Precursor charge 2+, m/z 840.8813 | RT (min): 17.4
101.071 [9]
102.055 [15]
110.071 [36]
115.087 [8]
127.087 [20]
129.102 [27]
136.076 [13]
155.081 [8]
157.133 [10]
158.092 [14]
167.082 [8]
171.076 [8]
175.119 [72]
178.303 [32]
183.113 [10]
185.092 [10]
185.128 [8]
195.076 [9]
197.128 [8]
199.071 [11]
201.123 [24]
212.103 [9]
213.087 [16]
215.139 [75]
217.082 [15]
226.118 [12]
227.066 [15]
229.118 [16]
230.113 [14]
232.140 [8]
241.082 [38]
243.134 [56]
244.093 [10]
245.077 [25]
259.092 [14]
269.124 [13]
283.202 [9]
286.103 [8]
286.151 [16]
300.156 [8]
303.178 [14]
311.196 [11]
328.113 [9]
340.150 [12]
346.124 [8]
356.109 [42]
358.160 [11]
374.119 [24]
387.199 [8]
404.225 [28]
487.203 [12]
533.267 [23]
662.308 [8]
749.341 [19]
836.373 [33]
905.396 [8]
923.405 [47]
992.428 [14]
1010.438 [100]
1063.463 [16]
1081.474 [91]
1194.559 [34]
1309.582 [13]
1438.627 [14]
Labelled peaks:
- 101.071: imm(Q)
- 102.055: imm(E)
- 157.133: LA-CO internal
- 158.092: y1-NH3
- 175.119: y1
- 185.128: LA internal
- 199.071: SE-H2O internal
- 201.123: DL-CO internal
- 212.103: TQ-H2O internal
- 215.139: a2
- 217.082: SE internal
- 227.066: ED-H2O internal
- 229.118: DL internal
- 230.113: TQ internal
- 241.082: EE-H2O internal
- 243.134: b2
- 245.077: ED internal
- 259.092: EE internal
- 286.151: y2-NH3
- 300.156: DLA internal
- 303.178: y2
- 328.113: SEE-H2O internal
- 340.150: EDL-H2O internal
- 346.124: SEE internal
- 356.109: EED-H2O internal
- 358.160: EDL internal
- 374.119: EED internal
- 387.199: y3-NH3
- 404.225: y3
- 487.203: b4
- 533.267: y4
- 662.308: y5
- 749.341: y6
- 836.373: y7
- 905.396: y8-H2O
- 923.405: y8
- 992.428: y9-H2O
- 1010.438: y9
- 1063.463: y10-H2O
- 1081.474: y10
- 1194.559: y11
- 1309.582: y12
- 1438.627: y13
Best hit: IEEDLASSSSEETQR
Match probability: 0.99
Chemical formula: C66H109N19O32
Calculated monoisotopic mass: 1679.7486 Da
Bonds covered: 13 of 14
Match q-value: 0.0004
Measured neutral mass: 1679.748 Da
Residues the ladder does not order: I1-E2

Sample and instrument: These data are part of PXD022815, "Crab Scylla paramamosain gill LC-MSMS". This one is from Scylla paramamosain. Protease for the digest: trypsin. Spectra from Orbitrap Fusion Lumos, fragmentation method HCD.